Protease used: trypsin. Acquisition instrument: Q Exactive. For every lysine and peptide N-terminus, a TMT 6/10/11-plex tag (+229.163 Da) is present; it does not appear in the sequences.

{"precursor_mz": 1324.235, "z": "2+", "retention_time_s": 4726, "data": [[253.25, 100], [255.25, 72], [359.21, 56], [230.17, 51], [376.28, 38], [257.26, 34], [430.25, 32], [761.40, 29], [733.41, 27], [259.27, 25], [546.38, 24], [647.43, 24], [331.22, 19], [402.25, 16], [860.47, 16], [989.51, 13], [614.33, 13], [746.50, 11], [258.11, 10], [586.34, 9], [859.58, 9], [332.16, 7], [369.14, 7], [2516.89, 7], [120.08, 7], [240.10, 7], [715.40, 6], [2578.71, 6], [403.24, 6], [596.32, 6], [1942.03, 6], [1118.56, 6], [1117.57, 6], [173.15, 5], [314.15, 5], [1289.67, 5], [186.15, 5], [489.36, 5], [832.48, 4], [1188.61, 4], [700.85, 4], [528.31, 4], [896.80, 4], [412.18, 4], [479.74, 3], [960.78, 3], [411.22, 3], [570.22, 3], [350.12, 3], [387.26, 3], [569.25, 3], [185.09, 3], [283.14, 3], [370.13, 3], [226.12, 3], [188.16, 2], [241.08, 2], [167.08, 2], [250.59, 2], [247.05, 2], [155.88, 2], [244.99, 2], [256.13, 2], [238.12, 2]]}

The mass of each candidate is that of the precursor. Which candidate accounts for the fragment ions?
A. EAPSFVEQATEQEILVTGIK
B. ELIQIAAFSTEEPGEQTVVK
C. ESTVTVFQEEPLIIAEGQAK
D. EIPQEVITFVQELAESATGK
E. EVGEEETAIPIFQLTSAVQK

Option: A; peptide: EAPSFVEQATEQEILVTGIK. Totals of matched b and y ions: 15 for A, 2 for B, 3 for C, 2 for D and 2 for E.

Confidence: 99%
Matched peaks: 120.08 imm(F) | 167.08 internal-PS-H2O | 185.09 internal-PS | 230.17 cleaved tag | 238.12 internal-APS-H2O | 240.10 internal-EQ-H2O | 256.13 internal-APS | 258.11 internal-EQ | 314.15 internal-PSF-H2O | 331.22 a1+ | 332.16 internal-PSF | 359.21 b1+ | 376.28 y1+ | 402.25 a2+ | 430.25 b2+ | 489.36 y2+ | 546.38 y3+ | 586.34 a4+ | 596.32 b4-H2O+ | 614.33 b4+ | 647.43 y4+ | 733.41 a5+ | 746.50 y5+ | 761.40 b5+ | 832.48 a6+ | 859.58 y6+ | 860.47 b6+ | 989.51 b7+ | 1117.57 b8+ | 1188.61 b9+ | 1289.67 b10+